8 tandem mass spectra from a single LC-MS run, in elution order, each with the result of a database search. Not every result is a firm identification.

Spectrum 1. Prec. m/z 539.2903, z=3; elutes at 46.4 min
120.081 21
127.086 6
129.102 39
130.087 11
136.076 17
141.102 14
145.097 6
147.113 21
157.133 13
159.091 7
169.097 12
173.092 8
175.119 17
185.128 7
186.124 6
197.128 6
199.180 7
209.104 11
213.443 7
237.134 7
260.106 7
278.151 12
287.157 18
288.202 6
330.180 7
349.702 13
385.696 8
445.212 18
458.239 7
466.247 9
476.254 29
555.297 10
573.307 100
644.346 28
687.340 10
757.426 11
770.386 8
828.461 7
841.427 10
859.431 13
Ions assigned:
* 129.102 = y1-H2O
* 130.087 = y1-NH3
* 141.102 = internal AP-CO
* 145.097 = internal TA-CO
* 147.113 = y1
* 157.133 = internal AL-CO
* 169.097 = internal AP
* 173.092 = internal TA
* 185.128 = internal AL
* 260.106 = b2
* 278.151 = y2
* 287.157 = y5^2
* 385.696 = b6-H2O^2
* 458.239 = y4-H2O
* 476.254 = y4
* 555.297 = y5-H2O
* 573.307 = y5
* 644.346 = y6
* 687.340 = b5
* 757.426 = y7
* 770.386 = b6-H2O
* 828.461 = y8
* 841.427 = b7-H2O
* 859.431 = b7
What it could be:
  MQK[Carbamidomethyl]EITALAPPTMK - 0.60
  MQKE[Carbamidomethyl]ITALAPPTMK - 0.10
Observed mass: 1614.849 Da

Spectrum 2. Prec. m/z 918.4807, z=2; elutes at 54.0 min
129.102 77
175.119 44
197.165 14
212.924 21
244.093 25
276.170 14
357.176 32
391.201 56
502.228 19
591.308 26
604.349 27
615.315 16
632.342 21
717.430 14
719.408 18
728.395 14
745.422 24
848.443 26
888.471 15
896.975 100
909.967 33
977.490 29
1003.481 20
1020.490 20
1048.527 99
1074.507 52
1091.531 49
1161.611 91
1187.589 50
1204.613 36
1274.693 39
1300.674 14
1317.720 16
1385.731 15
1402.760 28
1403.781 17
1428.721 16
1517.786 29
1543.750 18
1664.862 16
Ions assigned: -
What it could be: no peptide assigned
Observed mass: 1834.947 Da

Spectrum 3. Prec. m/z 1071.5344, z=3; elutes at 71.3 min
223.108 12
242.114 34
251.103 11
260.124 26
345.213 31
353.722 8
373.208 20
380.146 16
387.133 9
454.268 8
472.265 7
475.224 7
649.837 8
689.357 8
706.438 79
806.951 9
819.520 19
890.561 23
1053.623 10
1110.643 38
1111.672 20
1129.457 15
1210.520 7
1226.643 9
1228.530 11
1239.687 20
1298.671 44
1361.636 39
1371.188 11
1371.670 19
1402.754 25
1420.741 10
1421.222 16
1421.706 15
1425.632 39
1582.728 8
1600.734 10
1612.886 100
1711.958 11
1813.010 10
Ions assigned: -
What it could be: unidentified
Observed mass: 3211.581 Da

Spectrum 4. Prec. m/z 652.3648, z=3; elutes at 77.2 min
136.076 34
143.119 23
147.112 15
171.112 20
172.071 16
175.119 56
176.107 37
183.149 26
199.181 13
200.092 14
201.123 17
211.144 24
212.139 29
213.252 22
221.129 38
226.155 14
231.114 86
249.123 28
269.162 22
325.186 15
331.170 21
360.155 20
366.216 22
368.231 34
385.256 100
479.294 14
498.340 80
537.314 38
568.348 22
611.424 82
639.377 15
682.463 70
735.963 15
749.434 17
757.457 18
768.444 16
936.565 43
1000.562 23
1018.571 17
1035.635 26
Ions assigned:
* 172.071 = internal GN
* 175.119 = y1
* 183.149 = internal LP-CO
* 211.144 = internal LP
* 221.129 = a2
* 231.114 = b2-H2O
* 249.123 = b2
* 269.162 = internal PK[Carbamyl]
* 360.155 = b3-H2O
* 366.216 = internal PPK[Carbamyl]
* 368.231 = y3-NH3
* 385.256 = y3
* 498.340 = y4
* 611.424 = y5
* 682.463 = y6
* 936.565 = y9-CH4SO
* 1000.562 = y9
* 1035.635 = y10-CH4SO
What it could be:
  FTEPPK[Carbamyl]LVGNM[Oxidation]ALLPLR - 0.40
Observed mass: 1954.073 Da

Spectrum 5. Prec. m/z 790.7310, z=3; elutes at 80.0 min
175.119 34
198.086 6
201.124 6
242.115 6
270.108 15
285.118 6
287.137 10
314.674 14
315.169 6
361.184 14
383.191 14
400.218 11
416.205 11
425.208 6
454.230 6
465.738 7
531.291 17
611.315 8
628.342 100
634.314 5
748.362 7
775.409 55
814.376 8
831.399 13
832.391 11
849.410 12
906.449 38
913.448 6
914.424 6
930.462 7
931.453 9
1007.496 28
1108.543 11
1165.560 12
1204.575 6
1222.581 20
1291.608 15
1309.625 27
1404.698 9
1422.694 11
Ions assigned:
* 175.119 = y1
* 201.124 = internal TV
* 270.108 = b2-NH3
* 287.137 = b2
* 314.674 = y6^2
* 315.169 = internal NTV
* 361.184 = y3
* 383.191 = b3-NH3
* 400.218 = b3
* 416.205 = b7-H2O^2
* 425.208 = b7^2
* 454.230 = internal PGIAD
* 465.738 = b8-H2O^2
* 531.291 = y5
* 611.315 = y6-NH3
* 628.342 = y6
* 634.314 = b5
* 748.362 = b6
* 775.409 = y7
* 831.399 = b7-H2O
* 832.391 = b7-NH3
* 849.410 = b7
* 906.449 = y8
* 930.462 = b8-H2O
* 931.453 = b8-NH3
* 1007.496 = y9
* 1108.543 = y10
* 1165.560 = y11
* 1204.575 = y12-H2O
* 1222.581 = y12
* 1291.608 = y13-H2O
* 1309.625 = y13
* 1404.698 = y14-H2O
* 1422.694 = y14
What it could be:
  [Carbamyl]-KDLYANTVLSGGTTMFPGIADR - 0.80
  K[Carbamyl]DLYANTVLSGGTTMFPGIADR - 0.05
Observed mass: 2369.171 Da

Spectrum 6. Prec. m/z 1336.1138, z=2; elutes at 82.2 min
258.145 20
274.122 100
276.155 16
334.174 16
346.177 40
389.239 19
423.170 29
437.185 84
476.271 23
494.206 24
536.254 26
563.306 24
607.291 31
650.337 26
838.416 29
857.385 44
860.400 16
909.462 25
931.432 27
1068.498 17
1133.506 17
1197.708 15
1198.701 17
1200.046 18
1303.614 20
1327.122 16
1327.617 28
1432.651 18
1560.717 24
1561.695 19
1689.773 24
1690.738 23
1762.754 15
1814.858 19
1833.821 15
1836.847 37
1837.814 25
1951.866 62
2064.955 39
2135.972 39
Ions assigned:
* 258.145 = y2-H2O
* 274.122 = b2
* 276.155 = y2
* 334.174 = internal YVA
* 389.239 = y3
* 423.170 = internal C[Carbamidomethyl]YV
* 437.185 = b3
* 476.271 = y4
* 494.206 = internal C[Carbamidomethyl]YVA
* 536.254 = b4
* 563.306 = y5
* 607.291 = b5
* 650.337 = y6
* 838.416 = y8
* 909.462 = y9
* 1068.498 = y19^2
* 1327.122 = precursor-H2O^2
* 1327.617 = precursor-NH3^2
* 1432.651 = y13
* 1560.717 = y14
* 1689.773 = y15
* 1762.754 = b14
* 1833.821 = b15
* 1836.847 = y16
* 1951.866 = y17
* 2064.955 = y18
* 2135.972 = y19
What it could be:
  LC[Carbamidomethyl]YVALDFEQEMQIASTSSSLEK plus a sodium ion in place of a proton (+21.982 Da), site not determined - 0.90
From protein: Actin (DPMN_090958, A0A9D4QYS5); Location: 217-239; Observed mass: 2670.213 Da

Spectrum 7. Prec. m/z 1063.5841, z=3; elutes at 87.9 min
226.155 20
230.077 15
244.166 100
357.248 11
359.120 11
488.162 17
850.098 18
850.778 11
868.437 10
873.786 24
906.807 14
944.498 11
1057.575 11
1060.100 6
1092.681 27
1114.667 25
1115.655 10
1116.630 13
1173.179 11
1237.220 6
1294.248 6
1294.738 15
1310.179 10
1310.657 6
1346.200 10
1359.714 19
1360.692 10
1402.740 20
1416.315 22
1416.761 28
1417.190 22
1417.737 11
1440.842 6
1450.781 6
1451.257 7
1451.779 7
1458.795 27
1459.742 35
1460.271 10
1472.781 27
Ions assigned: -
What it could be: not identified
Observed mass: 3187.730 Da

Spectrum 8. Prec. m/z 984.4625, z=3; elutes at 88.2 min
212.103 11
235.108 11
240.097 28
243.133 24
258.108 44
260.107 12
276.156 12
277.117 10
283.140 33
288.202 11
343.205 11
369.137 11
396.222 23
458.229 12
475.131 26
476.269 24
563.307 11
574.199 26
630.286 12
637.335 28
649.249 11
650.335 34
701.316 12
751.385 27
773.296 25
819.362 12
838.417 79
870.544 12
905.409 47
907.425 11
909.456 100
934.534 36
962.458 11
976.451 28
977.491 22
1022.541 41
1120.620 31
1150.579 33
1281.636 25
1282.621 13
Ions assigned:
* 240.097 = internal QE-H2O
* 243.133 = internal LE
* 258.108 = internal QE
* 276.156 = y2
* 283.140 = b2-H2O
* 396.222 = b3-H2O
* 476.269 = y4
* 563.307 = y5
* 650.335 = y6
* 751.385 = y7
* 819.362 = b6-NH3
* 838.417 = y8
* 907.425 = b7
* 909.456 = y9
* 1022.541 = y10
* 1150.579 = y11
* 1282.621 = b10
What it could be:
  EK[Carbamyl]LC[Carbamidomethyl]YVALDFDQEM[Oxidation]QIASTSSSLEK - 0.40
Observed mass: 2950.366 Da

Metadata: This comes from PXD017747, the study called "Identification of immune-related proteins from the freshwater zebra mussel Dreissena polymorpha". Organism of origin: Dreissena polymorpha. For digestion, trypsin was used. Measurements were performed with Q Exactive HF as the instrument.